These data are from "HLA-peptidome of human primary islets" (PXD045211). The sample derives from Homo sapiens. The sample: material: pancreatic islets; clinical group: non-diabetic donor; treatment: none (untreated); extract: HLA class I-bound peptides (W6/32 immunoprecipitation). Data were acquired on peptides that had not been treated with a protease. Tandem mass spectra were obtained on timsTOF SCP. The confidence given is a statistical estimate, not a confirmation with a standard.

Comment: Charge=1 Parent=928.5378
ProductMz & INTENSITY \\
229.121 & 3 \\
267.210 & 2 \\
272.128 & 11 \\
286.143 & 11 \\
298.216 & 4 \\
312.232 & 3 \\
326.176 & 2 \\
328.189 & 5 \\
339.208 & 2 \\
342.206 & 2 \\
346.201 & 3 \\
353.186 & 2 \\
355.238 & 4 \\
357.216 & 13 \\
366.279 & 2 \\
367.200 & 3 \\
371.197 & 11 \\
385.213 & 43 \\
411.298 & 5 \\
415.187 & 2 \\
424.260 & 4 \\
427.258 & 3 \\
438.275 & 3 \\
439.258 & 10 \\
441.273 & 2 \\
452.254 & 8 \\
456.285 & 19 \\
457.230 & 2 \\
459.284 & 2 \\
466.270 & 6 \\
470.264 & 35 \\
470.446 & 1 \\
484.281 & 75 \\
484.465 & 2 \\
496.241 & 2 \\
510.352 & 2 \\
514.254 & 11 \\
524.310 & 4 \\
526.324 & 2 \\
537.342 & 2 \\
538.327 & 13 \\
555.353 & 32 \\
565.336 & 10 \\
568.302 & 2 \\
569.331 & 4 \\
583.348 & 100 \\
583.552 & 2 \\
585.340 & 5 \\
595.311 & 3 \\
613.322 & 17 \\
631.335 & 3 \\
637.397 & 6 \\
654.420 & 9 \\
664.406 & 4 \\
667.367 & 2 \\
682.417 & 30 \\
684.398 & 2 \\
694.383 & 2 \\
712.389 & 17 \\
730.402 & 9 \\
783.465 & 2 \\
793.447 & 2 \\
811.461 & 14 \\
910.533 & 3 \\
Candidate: VVVGDLVEV (confidence 99%)
Modified residues: none | Formula: C42H73N9O14 | Theoretical neutral mass: 927.5277 Da | Precursor error: +3.0 ppm | Backbone bonds with an ion: 7 of 8 | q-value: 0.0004 | Neutral mass: 927.531 Da | Order not shown by the fragments: none
Explained peaks: 346.201 = y3, 459.284 = y4, 631.335 = y6, 730.402 = y7, 298.216 = b3, 355.238 = b4, 470.264 = b5, 583.348 = b6, 682.417 = b7, 811.461 = b8, 229.121 = y2-H2O, 328.189 = y3-H2O, 441.273 = y4-H2O, 613.322 = y6-H2O, 712.389 = y7-H2O, 452.254 = b5-H2O, 565.336 = b6-H2O, 664.406 = b7-H2O, 793.447 = b8-H2O, 555.353 = a6, 654.420 = a7, 783.465 = a8, 910.533 = precursor-H2O, 272.128 = internal-VGD, 286.143 = internal-GDL, 342.206 = internal-LVE, 371.197 = internal-VVGD, 385.213 = internal-VGDL, 457.230 = internal-DLVE